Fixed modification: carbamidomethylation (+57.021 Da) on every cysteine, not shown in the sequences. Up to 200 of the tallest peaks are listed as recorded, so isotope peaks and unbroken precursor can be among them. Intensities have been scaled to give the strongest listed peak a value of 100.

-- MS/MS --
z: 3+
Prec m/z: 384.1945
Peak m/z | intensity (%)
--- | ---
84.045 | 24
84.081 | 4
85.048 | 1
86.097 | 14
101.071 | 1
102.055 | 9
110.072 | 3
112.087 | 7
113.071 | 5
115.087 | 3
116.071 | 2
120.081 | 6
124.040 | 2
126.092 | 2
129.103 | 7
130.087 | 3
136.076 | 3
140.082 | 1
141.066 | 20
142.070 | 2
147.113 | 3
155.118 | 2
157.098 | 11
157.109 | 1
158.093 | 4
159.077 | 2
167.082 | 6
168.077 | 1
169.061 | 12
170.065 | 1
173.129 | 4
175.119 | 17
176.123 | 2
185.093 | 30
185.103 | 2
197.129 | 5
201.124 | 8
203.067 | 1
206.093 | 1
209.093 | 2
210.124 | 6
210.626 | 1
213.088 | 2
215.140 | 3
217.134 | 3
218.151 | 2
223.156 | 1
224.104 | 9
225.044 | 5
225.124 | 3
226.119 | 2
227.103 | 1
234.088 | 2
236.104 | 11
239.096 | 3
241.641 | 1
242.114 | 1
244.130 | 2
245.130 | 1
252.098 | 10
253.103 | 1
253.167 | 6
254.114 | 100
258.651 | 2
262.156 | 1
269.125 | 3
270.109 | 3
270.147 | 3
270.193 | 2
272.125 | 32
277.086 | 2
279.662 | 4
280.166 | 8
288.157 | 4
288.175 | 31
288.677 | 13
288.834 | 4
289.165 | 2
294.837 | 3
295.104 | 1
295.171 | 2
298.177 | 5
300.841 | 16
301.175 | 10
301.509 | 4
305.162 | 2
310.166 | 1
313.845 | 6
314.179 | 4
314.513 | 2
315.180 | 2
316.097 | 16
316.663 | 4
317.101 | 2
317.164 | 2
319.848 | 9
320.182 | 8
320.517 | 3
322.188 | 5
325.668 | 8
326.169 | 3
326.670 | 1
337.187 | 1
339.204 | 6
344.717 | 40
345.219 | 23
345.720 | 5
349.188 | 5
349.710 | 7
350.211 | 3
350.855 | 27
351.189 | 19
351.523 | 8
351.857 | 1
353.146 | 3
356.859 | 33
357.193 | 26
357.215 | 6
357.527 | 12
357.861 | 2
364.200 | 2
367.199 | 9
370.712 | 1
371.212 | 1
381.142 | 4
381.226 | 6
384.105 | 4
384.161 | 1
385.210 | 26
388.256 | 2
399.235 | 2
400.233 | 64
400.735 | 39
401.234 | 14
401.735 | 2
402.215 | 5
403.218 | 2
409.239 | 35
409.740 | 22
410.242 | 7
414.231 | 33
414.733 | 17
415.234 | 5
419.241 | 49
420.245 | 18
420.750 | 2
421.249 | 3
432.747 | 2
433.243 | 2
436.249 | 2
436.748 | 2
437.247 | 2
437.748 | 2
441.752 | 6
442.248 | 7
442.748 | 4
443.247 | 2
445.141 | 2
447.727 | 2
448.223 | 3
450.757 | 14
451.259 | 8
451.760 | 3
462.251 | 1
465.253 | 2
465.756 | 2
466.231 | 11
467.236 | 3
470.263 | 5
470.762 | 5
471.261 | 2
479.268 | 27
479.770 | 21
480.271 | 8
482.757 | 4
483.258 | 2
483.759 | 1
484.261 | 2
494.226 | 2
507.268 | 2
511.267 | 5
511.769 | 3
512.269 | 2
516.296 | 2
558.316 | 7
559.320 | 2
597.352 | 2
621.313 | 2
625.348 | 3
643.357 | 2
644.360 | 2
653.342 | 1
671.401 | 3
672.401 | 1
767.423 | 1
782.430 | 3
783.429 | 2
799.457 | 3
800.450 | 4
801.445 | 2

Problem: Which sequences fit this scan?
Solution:
#1 EGM[Oxidation]ELRPFR (prob. 99%)

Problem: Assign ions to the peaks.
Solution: 84.045 = imm. E-H2O, 85.048 = imm. E-H2O M+1, 86.097 = imm. L/I, 102.055 = a1, 112.087 = imm. R-NH3, 120.081 = imm. F, 157.109 = y1-H2O, 158.093 = y1-NH3, 159.077 = a2, 169.061 = b2-H2O, 170.065 = b2-H2O M+1, 175.119 = y1, 176.123 = y1 M+1, 210.124 = y3++, 210.626 = y3++ M+1, 270.109 = b3-CH4SO, 279.662 = y4-NH3++, 288.175 = y4++, 288.677 = y4++ M+1, 305.162 = y2-NH3, 316.097 = b3-H2O, 317.101 = b3-H2O M+1, 322.188 = y2, 344.717 = y5++, 345.219 = y5++ M+1, 345.720 = y5++ M+2, 381.226 = ELR-H2O internal, 399.235 = ELR internal, 400.233 = y6-H2O++, 400.735 = y6-H2O++ M+1, 401.234 = y3-H2O, 402.215 = y3-NH3, 403.218 = y3-NH3 M+1, 409.239 = y6++, 409.740 = y6++ M+1, 410.242 = y6++ M+2, 419.241 = y3, 420.245 = y3 M+1, 421.249 = y3 M+2, 445.141 = b4-H2O, 450.757 = y7-CH4SO++, 451.259 = y7-CH4SO++ M+1, 451.760 = y7-CH4SO++ M+2, 479.268 = y8-CH4SO++, 479.770 = y8-CH4SO++ M+1, 480.271 = y8-CH4SO++ M+2, 482.757 = y7++, 483.258 = y7++ M+1, 483.759 = y7++ M+2, 511.267 = y8++, 511.769 = y8++ M+1, 512.269 = y8++ M+2, 558.316 = y4-NH3, 559.320 = y4-NH3 M+1, 671.401 = y5-NH3, 672.401 = y5-NH3 M+1, 799.457 = y6-H2O, 800.450 = y6-NH3, 801.445 = y6-NH3 M+1

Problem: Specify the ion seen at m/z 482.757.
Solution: The ion y7++ accounts for m/z 482.757: the last 7 residues (MELRPFR), charge 2+.